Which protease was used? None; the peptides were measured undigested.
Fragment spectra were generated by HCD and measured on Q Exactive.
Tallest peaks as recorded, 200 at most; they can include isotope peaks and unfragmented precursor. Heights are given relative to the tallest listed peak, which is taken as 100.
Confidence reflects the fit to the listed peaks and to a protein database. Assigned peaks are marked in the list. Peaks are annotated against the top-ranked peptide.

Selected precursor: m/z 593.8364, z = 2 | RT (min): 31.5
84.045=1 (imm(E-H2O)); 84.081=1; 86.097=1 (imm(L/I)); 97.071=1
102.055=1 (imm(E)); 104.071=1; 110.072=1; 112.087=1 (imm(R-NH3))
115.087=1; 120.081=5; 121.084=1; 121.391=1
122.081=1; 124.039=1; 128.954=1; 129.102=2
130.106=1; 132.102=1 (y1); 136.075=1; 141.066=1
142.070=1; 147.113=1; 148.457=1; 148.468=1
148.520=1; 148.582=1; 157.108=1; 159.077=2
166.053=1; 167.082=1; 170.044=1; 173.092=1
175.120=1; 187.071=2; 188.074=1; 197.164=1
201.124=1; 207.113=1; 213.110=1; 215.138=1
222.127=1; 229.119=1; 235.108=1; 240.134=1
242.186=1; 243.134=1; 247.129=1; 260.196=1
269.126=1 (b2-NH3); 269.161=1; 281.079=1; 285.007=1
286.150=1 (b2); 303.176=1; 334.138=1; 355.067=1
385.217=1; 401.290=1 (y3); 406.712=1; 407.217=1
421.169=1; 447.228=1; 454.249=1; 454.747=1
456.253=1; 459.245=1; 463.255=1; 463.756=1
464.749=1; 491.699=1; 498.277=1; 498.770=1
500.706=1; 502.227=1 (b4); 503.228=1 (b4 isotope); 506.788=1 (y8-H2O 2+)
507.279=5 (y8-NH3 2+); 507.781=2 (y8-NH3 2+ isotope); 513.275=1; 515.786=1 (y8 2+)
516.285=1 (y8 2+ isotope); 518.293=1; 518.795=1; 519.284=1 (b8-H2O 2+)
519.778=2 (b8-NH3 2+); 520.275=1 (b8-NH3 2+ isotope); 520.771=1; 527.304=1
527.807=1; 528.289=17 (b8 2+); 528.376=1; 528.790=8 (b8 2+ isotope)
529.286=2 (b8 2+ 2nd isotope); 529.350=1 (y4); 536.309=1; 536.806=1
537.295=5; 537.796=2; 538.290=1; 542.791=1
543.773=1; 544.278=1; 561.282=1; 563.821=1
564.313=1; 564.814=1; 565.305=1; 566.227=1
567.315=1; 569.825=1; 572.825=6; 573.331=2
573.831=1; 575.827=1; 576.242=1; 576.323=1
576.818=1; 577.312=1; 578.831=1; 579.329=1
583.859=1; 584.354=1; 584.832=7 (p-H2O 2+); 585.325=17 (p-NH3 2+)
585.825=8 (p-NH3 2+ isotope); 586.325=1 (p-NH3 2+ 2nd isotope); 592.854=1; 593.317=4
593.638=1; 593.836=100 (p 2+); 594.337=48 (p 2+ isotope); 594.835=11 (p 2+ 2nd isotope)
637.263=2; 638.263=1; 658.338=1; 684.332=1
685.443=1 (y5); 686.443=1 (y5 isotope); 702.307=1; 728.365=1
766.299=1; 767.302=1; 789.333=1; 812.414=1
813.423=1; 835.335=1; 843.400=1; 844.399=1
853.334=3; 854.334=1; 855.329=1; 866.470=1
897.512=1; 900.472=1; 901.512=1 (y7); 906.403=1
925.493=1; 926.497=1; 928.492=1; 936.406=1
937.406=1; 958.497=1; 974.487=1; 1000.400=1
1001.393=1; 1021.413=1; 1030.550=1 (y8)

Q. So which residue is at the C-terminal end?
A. L/I (leucine or isoleucine).

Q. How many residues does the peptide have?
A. Residue count: 9.

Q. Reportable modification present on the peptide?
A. No, there is none to report.

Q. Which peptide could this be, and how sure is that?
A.
1) RESERQLRL | 85%
2) something else | 15%
Further peaks fit a co-eluting peptide: GEFSEAREDM(ox), charge 2, m/z 593.74; its peaks: y1 166.05, b2 187.07, y2 281.08, b3 334.14, b4 421.17, y4 566.23, y5 637.26, y6 766.30, y7 853.33, y8 1000.40